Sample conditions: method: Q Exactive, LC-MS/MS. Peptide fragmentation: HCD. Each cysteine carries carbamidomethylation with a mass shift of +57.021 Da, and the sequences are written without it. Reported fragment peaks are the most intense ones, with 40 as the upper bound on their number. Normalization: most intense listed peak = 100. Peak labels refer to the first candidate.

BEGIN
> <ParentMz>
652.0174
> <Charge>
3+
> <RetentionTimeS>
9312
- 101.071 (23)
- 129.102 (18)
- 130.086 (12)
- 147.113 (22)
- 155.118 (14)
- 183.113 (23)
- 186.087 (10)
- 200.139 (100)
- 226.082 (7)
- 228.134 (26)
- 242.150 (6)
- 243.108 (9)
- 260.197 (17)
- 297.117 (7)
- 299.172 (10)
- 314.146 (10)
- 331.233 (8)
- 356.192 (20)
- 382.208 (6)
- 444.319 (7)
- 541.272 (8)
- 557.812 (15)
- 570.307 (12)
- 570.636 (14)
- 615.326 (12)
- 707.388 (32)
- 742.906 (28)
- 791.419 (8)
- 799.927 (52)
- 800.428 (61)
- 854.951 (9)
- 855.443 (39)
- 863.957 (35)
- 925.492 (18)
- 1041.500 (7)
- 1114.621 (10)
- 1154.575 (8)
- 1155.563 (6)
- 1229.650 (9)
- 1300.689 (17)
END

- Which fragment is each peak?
  147.113 -> y1, 260.197 -> y2, 331.233 -> y3, 444.319 -> y4, 1114.621 -> y10, 557.812 -> y10(2+), 1229.650 -> y11, 615.326 -> y11(2+), 1300.689 -> y12, 707.388 -> y13(2+), 742.906 -> y14(2+), 799.927 -> y15(2+), 863.957 -> y16(2+), 228.134 -> b2, 356.192 -> b3, 541.272 -> b5, 129.102 -> y1-H2O, 130.086 -> y1-NH3, 791.419 -> y15-NH3(2+), 854.951 -> y16-H2O(2+), 855.443 -> y16-NH3(2+), 200.139 -> a2, 186.087 -> internal NA, 242.150 -> internal LQ, 243.108 -> internal QN, 299.172 -> internal NAI, 314.146 -> internal QNA, 101.071 -> immonium Q, 800.428 -> y15(2+) isotope

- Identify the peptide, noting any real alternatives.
  NLQNAIADAEQRGELALK
Match probability: 99%
Runners-up: -

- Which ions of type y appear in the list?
  y1, y2, y3, y4, y10, y11, y12, y13, y14, y15 and y16.